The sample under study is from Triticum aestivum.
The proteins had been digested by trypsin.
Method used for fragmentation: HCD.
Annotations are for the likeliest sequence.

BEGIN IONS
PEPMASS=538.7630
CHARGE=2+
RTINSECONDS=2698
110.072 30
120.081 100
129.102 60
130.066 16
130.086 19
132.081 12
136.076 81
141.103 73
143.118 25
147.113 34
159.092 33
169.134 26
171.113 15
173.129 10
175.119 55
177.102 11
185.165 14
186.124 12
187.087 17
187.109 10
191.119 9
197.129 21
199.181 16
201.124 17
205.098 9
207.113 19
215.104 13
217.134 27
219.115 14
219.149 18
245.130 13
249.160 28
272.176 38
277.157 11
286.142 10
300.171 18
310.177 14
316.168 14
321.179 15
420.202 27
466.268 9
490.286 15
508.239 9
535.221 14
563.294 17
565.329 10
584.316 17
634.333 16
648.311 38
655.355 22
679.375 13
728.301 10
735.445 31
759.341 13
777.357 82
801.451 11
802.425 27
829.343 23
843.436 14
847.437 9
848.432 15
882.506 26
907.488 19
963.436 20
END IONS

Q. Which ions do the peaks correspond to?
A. {"y1": 175.119, "y3": 420.202, "y5": 648.311, "y6": 777.357, "y7": 963.436, "b2": 300.171, "y6-H2O": 759.341, "a2": 272.176, "imm. W": 159.092}

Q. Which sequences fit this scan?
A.
#1 LWELDMNR: 99%

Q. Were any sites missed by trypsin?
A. The peptide contains none.